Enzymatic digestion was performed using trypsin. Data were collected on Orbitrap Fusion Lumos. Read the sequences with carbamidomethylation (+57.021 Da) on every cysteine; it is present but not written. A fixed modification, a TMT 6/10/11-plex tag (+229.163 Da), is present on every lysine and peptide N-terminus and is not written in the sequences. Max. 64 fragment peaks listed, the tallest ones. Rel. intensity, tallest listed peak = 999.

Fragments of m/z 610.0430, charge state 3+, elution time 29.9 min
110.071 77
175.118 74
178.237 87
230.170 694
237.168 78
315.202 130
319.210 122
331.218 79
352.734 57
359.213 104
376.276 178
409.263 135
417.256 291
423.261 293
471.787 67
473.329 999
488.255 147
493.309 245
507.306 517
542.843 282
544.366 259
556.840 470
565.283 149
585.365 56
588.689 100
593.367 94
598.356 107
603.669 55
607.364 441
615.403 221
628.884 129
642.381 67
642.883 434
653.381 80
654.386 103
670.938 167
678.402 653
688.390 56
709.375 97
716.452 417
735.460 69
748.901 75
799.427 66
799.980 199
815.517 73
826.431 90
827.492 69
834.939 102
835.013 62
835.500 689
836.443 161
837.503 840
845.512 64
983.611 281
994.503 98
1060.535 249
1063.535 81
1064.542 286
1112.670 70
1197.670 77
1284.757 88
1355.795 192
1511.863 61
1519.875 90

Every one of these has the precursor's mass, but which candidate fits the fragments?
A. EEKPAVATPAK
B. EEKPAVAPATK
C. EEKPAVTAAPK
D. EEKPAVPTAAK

It's C: EEKPAVTAAPK.

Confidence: 99%
Ions assigned:
| m/z | ion |
|---|---|
| 230.170 | intact tag |
| 237.168 | y2 2+ |
| 331.218 | a1 |
| 359.213 | b1 |
| 376.276 | y1 |
| 423.261 | b3 2+ |
| 471.787 | b4 2+ |
| 473.329 | y2 |
| 488.255 | b2 |
| 507.306 | b5 2+ |
| 544.366 | y3 |
| 556.840 | b6 2+ |
| 598.356 | b7-H2O 2+ |
| 607.364 | b7 2+ |
| 615.403 | y4 |
| 642.883 | b8 2+ |
| 670.938 | y9 2+ |
| 678.402 | b9 2+ |
| 716.452 | y5 |
| 735.460 | y10 2+ |
| 815.517 | y6 |
| 845.512 | b3 |
| 983.611 | y8 |
| 1112.670 | b6 |
| 1284.757 | b8 |
| 1355.795 | b9 |